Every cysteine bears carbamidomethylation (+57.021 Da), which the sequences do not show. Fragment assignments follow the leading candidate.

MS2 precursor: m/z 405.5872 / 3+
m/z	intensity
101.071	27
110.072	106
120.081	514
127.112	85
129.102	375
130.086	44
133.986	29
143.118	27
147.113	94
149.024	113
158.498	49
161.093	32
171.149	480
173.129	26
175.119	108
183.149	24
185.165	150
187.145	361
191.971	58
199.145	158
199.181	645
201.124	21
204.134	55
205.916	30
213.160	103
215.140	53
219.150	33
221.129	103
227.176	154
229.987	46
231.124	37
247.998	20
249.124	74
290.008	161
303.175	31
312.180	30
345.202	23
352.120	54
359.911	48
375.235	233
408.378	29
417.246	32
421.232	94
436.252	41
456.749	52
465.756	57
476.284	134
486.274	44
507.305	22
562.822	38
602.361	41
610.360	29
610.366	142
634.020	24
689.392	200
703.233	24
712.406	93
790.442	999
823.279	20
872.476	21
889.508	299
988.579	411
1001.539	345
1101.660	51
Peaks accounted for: 147.113 (y1 +K), 204.134 (y2 +G), 417.246 (y5 +GGV), 602.361 (y7 +GK), 689.392 (y8 +S), 345.202 (y8++), 790.442 (y9 +T), 889.508 (y10 +V), 988.579 (y11 +V), 1101.660 (y12 +I), 227.176 (b2 +II), 129.102 (y1-H2O), 130.086 (y1-NH3), 872.476 (y10-NH3), 436.252 (y10-H2O++), 486.274 (y11-NH3++), 199.181 (a2)
Peptide candidates:
#1 IIVVTSGKGGVGK (prob. 99%)
Modified residues: none
Molecular formula: C54H99N15O16
Monoisotopic mass: 1213.7394 Da
Mass error: +0.3 ppm
Explained intensity: 44%
Cleavages seen: 9 of 12
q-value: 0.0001
Taxon: Escherichia coli
Order taken from the database: G7-K8, G9-V11

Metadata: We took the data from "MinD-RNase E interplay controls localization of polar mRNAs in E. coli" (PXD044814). The sample material stems from Escherichia coli. Conditions of this sample: strain: chi1488 (minicell-producing); material: minicells (cell poles); extract: anti-GFP pull-down of MS2-GFP-bound RNA, on-bead tryptic digest. The digesting enzyme was trypsin. These spectra were measured on Q Exactive Plus. Fragments with a clear isotope pattern were recalculated as singly charged ions.